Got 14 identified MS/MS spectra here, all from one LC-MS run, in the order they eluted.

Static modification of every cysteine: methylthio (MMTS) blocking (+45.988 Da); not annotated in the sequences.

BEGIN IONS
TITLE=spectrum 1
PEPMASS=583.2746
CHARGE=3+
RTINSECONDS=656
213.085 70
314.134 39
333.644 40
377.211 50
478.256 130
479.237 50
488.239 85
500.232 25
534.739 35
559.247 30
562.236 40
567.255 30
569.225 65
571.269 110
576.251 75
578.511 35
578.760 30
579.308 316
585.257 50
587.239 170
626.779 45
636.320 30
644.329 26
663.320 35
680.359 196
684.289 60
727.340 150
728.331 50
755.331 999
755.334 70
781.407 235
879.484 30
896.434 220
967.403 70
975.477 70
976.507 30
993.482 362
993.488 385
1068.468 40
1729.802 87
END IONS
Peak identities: y3 (377.21), y4 (478.26), y5 (579.31), y6 (680.36), y7 (781.41), y8 (896.43), y9 (993.48), b5 (587.24), b6 (684.29), b7 (755.33), b9 (967.40), b10 (1068.47), b10^2 (534.74), b11^2 (585.26), y6-NH3 (663.32), y9-H2O (975.48), y9-H2O^2 (488.24), b5-H2O (569.23), b6-H2O^2 (333.64), b11-H2O^2 (576.25), b12-H2O^2 (626.78), a5 (559.25), a7 (727.34), internal PD (213.09), internal PDT (314.13)
Top candidate: RPPCSPAPDTTTTTTR - very high

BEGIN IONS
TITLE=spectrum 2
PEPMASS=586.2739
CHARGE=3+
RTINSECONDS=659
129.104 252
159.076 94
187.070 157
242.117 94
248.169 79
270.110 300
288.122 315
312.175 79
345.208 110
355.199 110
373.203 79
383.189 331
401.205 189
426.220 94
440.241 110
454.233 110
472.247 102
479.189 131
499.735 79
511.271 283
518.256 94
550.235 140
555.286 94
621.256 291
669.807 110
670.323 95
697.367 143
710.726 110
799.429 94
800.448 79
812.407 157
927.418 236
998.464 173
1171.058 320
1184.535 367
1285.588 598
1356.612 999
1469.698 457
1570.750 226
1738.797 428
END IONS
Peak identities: y2 (312.18), y3 (440.24), y4 (511.27), y6 (697.37), y7 (812.41), y8 (927.42), y9 (998.46), y9^2 (499.74), y11 (1184.54), y12 (1285.59), y13 (1356.61), y14 (1469.70), y15 (1570.75), b2 (187.07), b3 (288.12), b4 (401.21), b5 (472.25), y13-H2O^2 (669.81), b3-H2O (270.11), b4-H2O (383.19), b5-H2O (454.23), b6-H2O (555.29), a2 (159.08)
Top candidate: DATLATGEADDSVAQHR - very high

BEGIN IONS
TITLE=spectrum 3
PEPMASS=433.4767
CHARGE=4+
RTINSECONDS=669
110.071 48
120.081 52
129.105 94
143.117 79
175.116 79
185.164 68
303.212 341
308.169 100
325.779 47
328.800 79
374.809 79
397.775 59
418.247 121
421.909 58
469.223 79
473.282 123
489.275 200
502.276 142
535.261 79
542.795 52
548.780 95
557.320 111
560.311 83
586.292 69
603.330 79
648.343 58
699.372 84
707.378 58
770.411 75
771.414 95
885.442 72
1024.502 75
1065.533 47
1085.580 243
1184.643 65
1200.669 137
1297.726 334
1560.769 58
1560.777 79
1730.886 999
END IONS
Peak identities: y1 (175.12), y2 (303.21), y3 (418.25), y4 (489.28), y5 (560.31), y6 (707.38), y8^2 (469.22), y9 (1065.53), y14 (1560.78), b3 (308.17), b10 (1024.50), b11^2 (586.29), b6-H2O (535.26), b7-H2O (648.34), a2 (143.12), precursor (1730.89), Imm-H (110.07), Imm-F (120.08)
Top candidate: GLHTGSLKDDFAADKR - very high

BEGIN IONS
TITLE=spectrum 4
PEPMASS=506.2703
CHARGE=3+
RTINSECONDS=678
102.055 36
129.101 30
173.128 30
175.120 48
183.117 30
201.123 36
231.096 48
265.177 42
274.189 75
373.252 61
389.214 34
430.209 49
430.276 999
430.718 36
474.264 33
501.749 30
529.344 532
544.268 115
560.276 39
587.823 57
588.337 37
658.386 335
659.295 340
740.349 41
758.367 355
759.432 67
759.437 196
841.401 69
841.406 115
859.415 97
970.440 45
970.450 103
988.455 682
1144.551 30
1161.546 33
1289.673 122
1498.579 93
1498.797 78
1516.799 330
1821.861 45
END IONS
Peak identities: y1 (175.12), y2 (274.19), y3 (373.25), y4 (430.28), y5 (529.34), y5^2 (265.18), y6 (658.39), y7 (759.44), b5 (544.27), b6 (659.30), b7 (758.37), b8 (859.42), b8^2 (430.21), b9 (988.46), b11 (1144.55), b7-H2O (740.35), b8-H2O (841.41), b9-H2O (970.45), precursor (1516.80), internal VT-CO (173.13), internal VT (201.12), internal TE (231.10), Imm-E (102.06)
Top candidate: KANTEDVTEVGVVR - very high

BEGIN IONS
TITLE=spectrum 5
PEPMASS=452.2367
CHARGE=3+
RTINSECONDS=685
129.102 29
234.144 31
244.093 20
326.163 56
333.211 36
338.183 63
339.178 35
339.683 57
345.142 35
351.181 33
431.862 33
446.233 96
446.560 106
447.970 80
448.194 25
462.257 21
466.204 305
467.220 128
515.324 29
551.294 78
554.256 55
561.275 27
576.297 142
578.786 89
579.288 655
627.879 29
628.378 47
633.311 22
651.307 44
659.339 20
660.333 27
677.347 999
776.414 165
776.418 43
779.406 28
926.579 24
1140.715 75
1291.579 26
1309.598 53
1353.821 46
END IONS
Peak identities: y2 (234.14), y3 (333.21), y4 (462.26), y5 (576.30), y6 (677.35), y6^2 (339.18), y7 (776.41), b4 (351.18), b5 (466.20), b6 (579.29), b7^2 (339.68), b8 (779.41), b11^2 (561.28), y1-H2O (129.10), y6-H2O (659.34), b5-H2O (448.19), b7-H2O (660.33), a6 (551.29), precursor-H2O^3 (446.23), precursor-NH3^3 (446.56), internal NE (244.09), internal TNE (345.14)
Top candidate: HGGVDIVTNEVSK - very high

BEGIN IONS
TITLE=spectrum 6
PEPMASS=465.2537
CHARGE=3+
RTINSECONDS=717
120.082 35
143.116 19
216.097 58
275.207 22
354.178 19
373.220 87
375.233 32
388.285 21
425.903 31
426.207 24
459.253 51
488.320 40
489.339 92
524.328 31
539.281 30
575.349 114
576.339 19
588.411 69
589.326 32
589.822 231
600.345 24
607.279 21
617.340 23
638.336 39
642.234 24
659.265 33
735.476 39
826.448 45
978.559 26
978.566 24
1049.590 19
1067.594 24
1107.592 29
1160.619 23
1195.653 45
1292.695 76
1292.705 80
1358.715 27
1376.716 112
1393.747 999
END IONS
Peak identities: y3 (375.23), y4 (488.32), y5 (575.35), y7 (826.45), y9 (1067.59), y10 (1195.65), y11 (1292.71), y9-H2O (1049.59), y10-H2O^2 (589.33), y10-NH3^2 (589.82), y11-NH3^2 (638.34), precursor-H2O^3 (459.25), precursor (1393.75), internal PQQ (354.18)
Top candidate: TPQQINHSLSLR - high

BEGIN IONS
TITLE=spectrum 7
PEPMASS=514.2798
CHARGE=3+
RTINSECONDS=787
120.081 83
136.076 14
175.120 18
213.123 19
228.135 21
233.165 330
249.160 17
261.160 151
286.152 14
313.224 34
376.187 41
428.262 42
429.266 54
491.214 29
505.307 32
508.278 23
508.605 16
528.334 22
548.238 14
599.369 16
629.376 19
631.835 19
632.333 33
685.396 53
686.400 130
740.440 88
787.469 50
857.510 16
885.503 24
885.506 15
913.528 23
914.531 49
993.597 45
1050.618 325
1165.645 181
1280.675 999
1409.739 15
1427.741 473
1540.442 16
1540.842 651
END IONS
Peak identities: y1 (175.12), y6 (740.44), y8 (993.60), y9 (1050.62), y10 (1165.65), y11 (1280.68), y12 (1427.74), b2 (261.16), b3 (376.19), b4 (491.21), b5 (548.24), y2-NH3 (286.15), y11-H2O^2 (631.84), y11-NH3^2 (632.33), y12-H2O (1409.74), a2 (233.17), precursor-H2O^3 (508.28), precursor-NH3^3 (508.61), internal VQ (228.14), Imm-F (120.08)
Top candidate: LFDDGPRPQLVQR - very high

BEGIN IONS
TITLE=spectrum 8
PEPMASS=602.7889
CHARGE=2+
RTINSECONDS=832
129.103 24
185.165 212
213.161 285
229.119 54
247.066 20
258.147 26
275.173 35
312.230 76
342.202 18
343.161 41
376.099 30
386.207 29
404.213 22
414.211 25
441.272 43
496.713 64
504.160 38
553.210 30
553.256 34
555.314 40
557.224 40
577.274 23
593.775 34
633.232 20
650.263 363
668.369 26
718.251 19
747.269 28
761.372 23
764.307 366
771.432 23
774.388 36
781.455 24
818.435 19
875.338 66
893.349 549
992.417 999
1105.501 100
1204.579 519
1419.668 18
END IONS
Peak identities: y2 (275.17), y3 (404.21), y4 (553.21), y5 (650.26), y6 (764.31), y7 (893.35), y8 (992.42), y8^2 (496.71), y9 (1105.50), y9^2 (553.26), b2 (213.16), b3 (312.23), b4 (441.27), b5 (555.31), y1-H2O (129.10), y2-NH3 (258.15), y3-H2O (386.21), y5-NH3 (633.23), y7-H2O (875.34), a2 (185.17), precursor-H2O^2 (593.78), precursor (1204.58), internal VE (229.12), internal LVE (342.20), internal VEN (343.16), internal PCE (376.10), internal PCEQ (504.16)
Top candidate: VLVENPCEQK - very high

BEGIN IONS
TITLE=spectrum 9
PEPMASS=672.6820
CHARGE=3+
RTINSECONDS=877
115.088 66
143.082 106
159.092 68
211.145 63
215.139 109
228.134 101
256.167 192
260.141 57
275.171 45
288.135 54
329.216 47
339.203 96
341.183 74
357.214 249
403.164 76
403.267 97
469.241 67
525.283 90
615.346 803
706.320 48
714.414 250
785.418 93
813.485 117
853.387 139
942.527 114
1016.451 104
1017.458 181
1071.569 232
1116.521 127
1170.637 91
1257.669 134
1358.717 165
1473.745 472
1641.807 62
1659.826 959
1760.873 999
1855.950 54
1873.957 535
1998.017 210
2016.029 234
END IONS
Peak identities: y2 (275.17), y3 (403.27), y5 (615.35), y6 (714.41), y7 (813.49), y8 (942.53), y9 (1071.57), y10 (1170.64), y11 (1257.67), y12 (1358.72), y13 (1473.75), y14 (1659.83), y15 (1760.87), y16 (1873.96), b2 (143.08), b3 (256.17), b4 (357.21), y14-H2O (1641.81), y16-H2O (1855.95), b4-H2O (339.20), b5-H2O (525.28), a2 (115.09), precursor (2016.03), internal LT (215.14), internal TW-CO (260.14), internal TW (288.14), internal PDK (341.18), internal TWD (403.16), internal PDKQ (469.24), Imm-W (159.09)
Top candidate: AALTWDTSVEEVVPDKQK - very high

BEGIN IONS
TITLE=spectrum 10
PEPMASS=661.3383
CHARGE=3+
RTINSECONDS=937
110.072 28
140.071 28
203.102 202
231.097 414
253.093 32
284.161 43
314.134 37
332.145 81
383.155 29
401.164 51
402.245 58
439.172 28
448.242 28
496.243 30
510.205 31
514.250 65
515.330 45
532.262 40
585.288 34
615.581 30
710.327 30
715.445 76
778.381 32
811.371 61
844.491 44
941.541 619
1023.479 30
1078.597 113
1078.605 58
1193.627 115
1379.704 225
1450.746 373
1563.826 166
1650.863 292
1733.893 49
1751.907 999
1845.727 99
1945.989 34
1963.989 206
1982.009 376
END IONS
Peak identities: y4 (402.25), y5 (515.33), y7 (715.45), y8 (844.49), y9 (941.54), y10 (1078.60), y11 (1193.63), y12 (1379.70), y13 (1450.75), y14 (1563.83), y15 (1650.86), y16 (1751.91), b2 (231.10), b3 (332.15), b5 (532.26), y16-H2O (1733.89), b3-H2O (314.13), b4-H2O (401.16), b5-H2O (514.25), b6-H2O (585.29), a2 (203.10), precursor (1982.01), internal DH (253.09), internal WDH (439.17), Imm-H (110.07)
Top candidate: TETSLAWDHPESLIGVAR - very high

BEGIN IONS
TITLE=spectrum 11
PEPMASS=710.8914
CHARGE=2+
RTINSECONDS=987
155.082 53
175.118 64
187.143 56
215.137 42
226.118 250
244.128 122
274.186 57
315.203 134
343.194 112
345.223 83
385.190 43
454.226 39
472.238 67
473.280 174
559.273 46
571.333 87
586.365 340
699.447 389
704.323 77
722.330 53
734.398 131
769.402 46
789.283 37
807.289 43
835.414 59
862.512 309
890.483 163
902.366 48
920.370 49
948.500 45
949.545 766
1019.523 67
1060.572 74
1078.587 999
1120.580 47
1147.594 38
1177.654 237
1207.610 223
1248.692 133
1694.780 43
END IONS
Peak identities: y1 (175.12), y2 (274.19), y3 (345.22), y4 (473.28), y5 (586.37), y6 (699.45), y7 (862.51), y8 (949.55), y9 (1078.59), y10 (1177.65), y11 (1248.69), b3 (244.13), b4 (343.19), b5 (472.24), b6 (559.27), b7 (722.33), b8 (835.41), b9 (948.50), b11 (1147.59), y9-H2O (1060.57), b2-H2O (155.08), b3-H2O (226.12), b5-H2O (454.23), b7-H2O (704.32), a4 (315.20)
Top candidate: ATAVESYIIQAVR - very high

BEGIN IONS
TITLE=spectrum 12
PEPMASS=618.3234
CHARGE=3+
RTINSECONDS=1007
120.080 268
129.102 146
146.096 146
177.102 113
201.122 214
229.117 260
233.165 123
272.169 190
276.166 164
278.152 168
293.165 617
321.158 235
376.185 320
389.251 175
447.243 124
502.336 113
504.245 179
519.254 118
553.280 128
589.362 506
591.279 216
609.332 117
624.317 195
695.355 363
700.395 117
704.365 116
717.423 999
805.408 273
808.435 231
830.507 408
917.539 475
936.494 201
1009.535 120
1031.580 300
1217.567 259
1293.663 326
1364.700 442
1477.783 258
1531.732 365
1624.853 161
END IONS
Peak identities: y2 (272.17), y5 (553.28), y6 (624.32), y7 (695.36), y8 (808.44), y9 (936.49), y13 (1293.66), y14 (1364.70), y15 (1477.78), y16 (1624.85), b2 (229.12), b3 (376.19), a2 (201.12), Imm-F (120.08)
Top candidate: DLFLASAAQQLAASGHPR - high

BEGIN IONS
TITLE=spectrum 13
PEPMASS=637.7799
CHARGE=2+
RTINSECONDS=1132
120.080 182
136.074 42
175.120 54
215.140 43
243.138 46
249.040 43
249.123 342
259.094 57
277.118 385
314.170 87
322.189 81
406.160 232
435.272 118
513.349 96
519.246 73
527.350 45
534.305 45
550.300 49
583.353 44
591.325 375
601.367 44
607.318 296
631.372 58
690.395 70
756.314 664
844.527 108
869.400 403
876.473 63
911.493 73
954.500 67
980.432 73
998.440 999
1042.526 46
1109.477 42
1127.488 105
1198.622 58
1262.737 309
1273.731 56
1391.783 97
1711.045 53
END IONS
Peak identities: y1 (175.12), y2 (322.19), y3 (435.27), y4 (550.30), y5 (607.32), y6 (756.31), y7 (869.40), y8 (998.44), y9 (1127.49), b2 (277.12), b3 (406.16), b4 (519.25), y8-H2O (980.43), y9-H2O (1109.48), a2 (249.12), internal EE (259.09), Imm-F (120.08)
Top candidate: FEELCGDLFR - very high

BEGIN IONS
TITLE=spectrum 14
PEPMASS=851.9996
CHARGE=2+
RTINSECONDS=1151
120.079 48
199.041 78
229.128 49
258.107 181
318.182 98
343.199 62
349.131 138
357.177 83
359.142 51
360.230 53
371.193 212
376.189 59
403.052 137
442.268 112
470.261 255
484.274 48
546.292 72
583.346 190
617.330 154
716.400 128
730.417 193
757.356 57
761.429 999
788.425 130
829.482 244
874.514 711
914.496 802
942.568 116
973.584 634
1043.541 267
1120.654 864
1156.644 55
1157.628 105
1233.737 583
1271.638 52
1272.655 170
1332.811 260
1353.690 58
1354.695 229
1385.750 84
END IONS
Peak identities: y6 (761.43), y7 (874.51), y8 (973.58), y9 (1120.65), y10 (1233.74), y11 (1332.81), b3 (258.11), b4 (371.19), b5 (470.26), b6 (583.35), b7 (730.42), b8 (829.48), b9 (942.57), a4 (343.20), a5 (442.27), internal VLF (360.23), Imm-F (120.08)
Top candidate: GAEIVLFVIPTQFLR - very high
Another precursor seems to contribute: AVFLDLEPTVVDEVR (2+, m/z 851.46): b3 (318.18), b5 (546.29), y5 (617.33), b7 (788.43), y8 (914.50), y9 (1043.54)

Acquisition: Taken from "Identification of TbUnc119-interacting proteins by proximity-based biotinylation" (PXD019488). Material from Trypanosoma brucei was analysed. Streptavidin bead pull-down of biotinylated proteins; TCEP reduction, MMTS alkylation, overnight on-bead trypsin digestion, desalting; Eksigent nanoLC trap-elute chip LC on TripleTOF 5600 in information-dependent acquisition. Sample conditions: strain: procyclic form; material: cells; genotype: N-terminal BioID2 fusion of TbUnc119 (3HA-BioID2-TbUnc119), cumate-inducible; treatment: proximity biotinylation bait: TbUnc119; extract: streptavidin affinity-purified biotinylated proteins, on-bead trypsin digest. The proteins had been digested by trypsin. Data were collected on TripleTOF 5600.